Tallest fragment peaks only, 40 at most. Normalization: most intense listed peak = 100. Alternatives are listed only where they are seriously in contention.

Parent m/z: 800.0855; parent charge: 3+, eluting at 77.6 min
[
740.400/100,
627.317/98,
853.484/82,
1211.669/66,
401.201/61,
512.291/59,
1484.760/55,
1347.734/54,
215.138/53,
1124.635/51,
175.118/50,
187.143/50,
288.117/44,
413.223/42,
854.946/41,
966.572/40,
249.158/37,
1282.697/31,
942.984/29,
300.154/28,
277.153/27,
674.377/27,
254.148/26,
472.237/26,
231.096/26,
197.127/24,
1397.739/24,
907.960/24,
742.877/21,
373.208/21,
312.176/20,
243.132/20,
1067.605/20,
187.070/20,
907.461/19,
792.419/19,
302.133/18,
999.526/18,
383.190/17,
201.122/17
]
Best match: LTGELATEVSDASGTLLLDVTHR
Estimated confidence: 99%
Also possible: none
Theoretical neutral mass: 2397.2387 Da | Precursor error: -1.7 ppm | Share of listed intensity explained: 85% | Protein match: Xylulose kinase (xylB, Q2RGW8) | Residues: 166-188 | Protein's organism: Moorella thermoacetica
Explained peaks: {"y1+": 175.118, "y2+": 312.176, "y3+": 413.223, "y4+": 512.291, "y5+": 627.317, "y6+": 740.400, "y7+": 853.484, "y8+": 966.572, "y9+": 1067.605, "y10+": 1124.635, "y11+": 1211.669, "y12+": 1282.697, "y13+": 1397.739, "y14+": 1484.760, "y15++": 792.419, "y17++": 907.461, "y18++": 942.984, "y19++": 999.526, "b2+": 215.138, "b4+": 401.201, "b2-H2O+": 197.127, "b3-H2O+": 254.148, "b4-H2O+": 383.190, "a2+": 187.143, "a4+": 373.208, "int GE": 187.070, "int VT": 201.122, "int TE": 231.096, "int EL": 243.132, "int TGE": 288.117, "int GEL": 300.154, "int ATE": 302.133, "y17++ M+1": 907.960}

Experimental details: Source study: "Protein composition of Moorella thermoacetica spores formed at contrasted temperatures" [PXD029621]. The sample analysed here came from Moorella thermoacetica ATCC 39073. The sample: strain: ATCC 39073; material: spores; treatment: sporulation at 55 °C; medium: meat liver agar; extract: total spore protein extract. The peptides result from digestion with trypsin. The peptide ions were fragmented by HCD; the mass spectrometer was Exactive Plus.